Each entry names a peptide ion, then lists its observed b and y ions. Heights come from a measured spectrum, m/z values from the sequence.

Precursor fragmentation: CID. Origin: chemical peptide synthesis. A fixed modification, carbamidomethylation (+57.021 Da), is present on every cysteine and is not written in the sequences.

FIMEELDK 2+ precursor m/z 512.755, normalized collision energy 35
BEGIN PEAKS
261.160=25 (b2)
262.140=4 (y2)
375.224=2 (y3)
392.200=2 (b3)
504.266=15 (y4)
633.309=10 (y5)
763.370=2 (b6)
764.349=100 (y6)
877.434=4 (y7)
878.396=4 (b7)
END PEAKS

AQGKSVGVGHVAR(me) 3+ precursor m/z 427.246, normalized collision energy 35
BEGIN PEAKS
189.135=3 (y1)
200.103=9 (b2)
248.653=11 (y4++)
257.124=2 (b3)
260.172=9 (y2)
277.164=13 (y5++)
286.164=1 (b6++)
314.674=1 (b7++)
326.698=4 (y6++)
355.209=8 (y7++)
359.240=18 (y3)
364.208=2 (b8++)
392.719=1 (b9++)
404.743=9 (y8++)
448.259=17 (y9++)
461.249=11 (b10++)
496.299=8 (y4)
510.783=6 (b11++)
512.307=8 (y10++)
540.817=100 (y11++)
546.301=2 (b12++)
553.320=15 (y5)
571.320=2 (b6)
604.847=5 (y12++)
628.341=4 (b7)
652.389=1 (y6)
709.410=6 (y7)
727.410=4 (b8)
784.431=4 (b9)
808.479=1 (y8)
895.511=2 (y9)
END PEAKS

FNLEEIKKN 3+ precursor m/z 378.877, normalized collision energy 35
BEGIN PEAKS
133.061=1 (y1)
251.671=23 (y4++)
261.156=2 (y2)
262.119=29 (b2)
316.192=5 (y5++)
389.251=2 (y3)
437.256=100 (y7++)
437.737=41 (b7++)
494.277=82 (y8++)
502.335=5 (y4)
504.245=1 (b4)
631.377=3 (y5)
633.288=3 (b5)
END PEAKS

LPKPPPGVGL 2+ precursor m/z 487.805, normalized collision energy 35
BEGIN PEAKS
189.123=10 (y2)
211.144=10 (b2)
288.192=1 (y3)
339.239=45 (b3)
345.213=3 (y4)
382.737=3 (y8++)
393.747=28 (b8++)
422.258=22 (b9++)
431.263=100 (y9++)
436.292=2 (b4)
442.266=8 (y5)
533.345=3 (b5)
539.319=4 (y6)
630.397=1 (b6)
636.372=94 (y7)
687.419=5 (b7)
764.466=20 (y8)
786.487=20 (b8)
843.509=4 (b9)
861.519=9 (y9)
END PEAKS

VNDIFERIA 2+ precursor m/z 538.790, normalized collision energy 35
BEGIN PEAKS
203.139=3 (y2)
214.119=12 (b2)
329.146=31 (b3)
359.240=18 (y3)
432.235=1 (y7++)
437.725=21 (b7++)
442.230=33 (b4)
488.283=25 (y4)
489.256=7 (y8++)
494.267=100 (b8++)
589.298=9 (b5)
635.351=87 (y5)
718.341=10 (b6)
748.435=15 (y6)
863.462=38 (y7)
874.442=27 (b7)
977.505=4 (y8)
987.526=2 (b8)
END PEAKS

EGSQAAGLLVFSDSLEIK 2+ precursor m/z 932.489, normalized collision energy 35
BEGIN PEAKS
389.239=10 (y3)
402.162=6 (b4)
473.199=6 (b5)
502.324=10 (y4)
544.236=13 (b6)
589.356=23 (y5)
601.258=4 (b7)
632.363=1 (y11++)
696.393=35 (y13++)
704.383=27 (y6)
714.342=18 (b8)
731.911=28 (y14++)
791.415=62 (y7)
795.940=6 (y15++)
827.426=33 (b9)
839.457=4 (y16++)
867.967=3 (y17++)
938.483=48 (y8)
1037.551=100 (y9)
1073.563=24 (b11)
1150.635=85 (y10)
1160.595=72 (b12)
1263.719=18 (y11)
1275.622=10 (b13)
1320.741=77 (y12)
1362.654=6 (b14)
1391.778=39 (y13)
1462.815=16 (y14)
1475.738=11 (b15)
1604.780=16 (b16)
1717.864=10 (b17)
END PEAKS

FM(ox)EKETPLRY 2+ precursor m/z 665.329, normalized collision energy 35
BEGIN PEAKS
295.111=25 (b2)
338.182=12 (y2)
424.154=25 (b3)
453.756=19 (y7++)
518.277=38 (y8++)
548.319=75 (y4)
552.249=31 (b4)
574.792=69 (b9++)
591.795=38 (y9++)
649.367=81 (y5)
681.291=12 (b5)
778.409=100 (y6)
782.339=19 (b6)
906.504=50 (y7)
1035.547=56 (y8)
END PEAKS